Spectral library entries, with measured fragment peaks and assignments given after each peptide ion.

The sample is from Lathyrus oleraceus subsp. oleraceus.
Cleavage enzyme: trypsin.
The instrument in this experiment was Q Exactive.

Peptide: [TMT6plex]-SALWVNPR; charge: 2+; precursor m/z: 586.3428
(112.0873 51) <immonium R-NH3>
(115.0869 53)
(116.0705 21)
(140.0818 102)
(157.1080 15) <y1-H2O>
(158.0923 81) <y1-NH3>
(159.0916 348) <immonium W>
(167.0811 23)
(173.1496 55)
(175.1189 178) <y1>
(185.1288 15)
(186.1529 59)
(187.0866 42)
(188.1597 63)
(195.0760 31)
(212.1023 26)
(212.1394 55)
(213.1232 14)
(228.1541 15)
(230.1499 23)
(230.1701 566) <tag ion>
(241.1326 16)
(247.1964 35)
(248.1800 22)
(253.2431 962)
(254.1608 20) <y2-H2O>
(255.1450 459) <y2-NH3>
(255.2598 999)
(257.2657 840)
(258.1600 50)
(259.2623 647)
(272.1718 301) <y2>
(273.2122 23)
(275.1912 17)
(286.1541 34)
(287.1916 18)
(289.2070 83) <a1>
(292.1283 20)
(300.1699 42)
(315.2580 28)
(316.2000 19)
(317.2021 190) <b1>
(319.2098 15)
(326.1852 16)
(335.1349 68)
(343.2531 23)
(349.3043 31)
(351.3115 50)
(352.1617 68)
(360.2437 112) <a2>
(369.1878 241) <y3-NH3>
(370.2281 28) <b2-H2O>
(371.2067 41) <internal ALW>
(376.2758 53)
(383.1702 18)
(386.2152 46) <y3>
(388.2389 411) <b2>
(400.1970 40) <internal WVN>
(402.2908 15)
(405.2654 17)
(427.2284 25)
(458.2375 17)
(463.3064 23)
(470.2746 15) <internal ALWV>
(473.2704 15)
(473.3283 139) <a3>
(485.2841 78) <y4>
(500.3193 18)
(501.3232 915) <b3>
(502.2863 17)
(504.2915 21)
(558.3436 56)
(570.3467 15)
(576.8433 15)
(629.3431 22)
(632.3500 27)
(643.4119 46)
(657.4117 20)
(659.4072 212) <a4>
(671.3635 87) <y5>
(686.3937 15)
(687.4027 579) <b4>
(758.4743 38) <a5>
(784.4437 61) <y6>
(786.4711 190) <b5>
(855.4858 129) <y7>
(872.5211 14) <a6>
(900.5157 141) <b6>
(905.9991 14)
(934.5473 16)
(942.5131 133)
(996.5347 52)
(998.5422 27)
(999.5452 27)
(1002.7468 17)
(1013.5542 113)
(1014.5511 415)
(1016.5571 378)
(1153.6711 40)
(1171.6758 600) <precursor>
Est. probability: 99%